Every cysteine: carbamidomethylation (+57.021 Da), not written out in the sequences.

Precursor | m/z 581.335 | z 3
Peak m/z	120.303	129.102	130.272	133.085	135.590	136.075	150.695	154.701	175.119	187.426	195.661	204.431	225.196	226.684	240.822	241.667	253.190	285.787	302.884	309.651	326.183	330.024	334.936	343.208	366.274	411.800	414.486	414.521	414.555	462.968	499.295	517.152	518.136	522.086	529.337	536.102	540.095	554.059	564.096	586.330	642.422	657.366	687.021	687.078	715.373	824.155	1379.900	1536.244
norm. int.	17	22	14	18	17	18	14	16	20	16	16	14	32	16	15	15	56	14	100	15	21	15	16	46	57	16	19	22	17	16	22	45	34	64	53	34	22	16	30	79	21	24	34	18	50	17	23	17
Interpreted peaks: {"586.330": "y6+", "366.274": "b3+", "253.190": "b2+", "529.337": "b4+", "715.373": "y7+", "343.208": "y3+", "225.196": "a2+", "499.295": "y5+", "326.183": "y3-NH3+", "642.422": "b5+", "175.119": "y1+", "136.075": "Imm-Y"}
Proposed sequence: [+26.0157]-LLIYLASNLESGVPAR, probability 0.90
Modified residues: an acetaldehyde adduct on the N-terminus | Monoisotopic mass: 1740.9774 Da | Explained intensity: 36% | Backbone bonds with an ion: 9 of 15 | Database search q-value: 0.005 | Observed mass: 1740.983 Da

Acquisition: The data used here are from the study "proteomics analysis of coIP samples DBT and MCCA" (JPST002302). The origin of the sample is Mus musculus. Protein cleavage by trypsin. Instrument used: Q Exactive. Fragmentation used: HCD.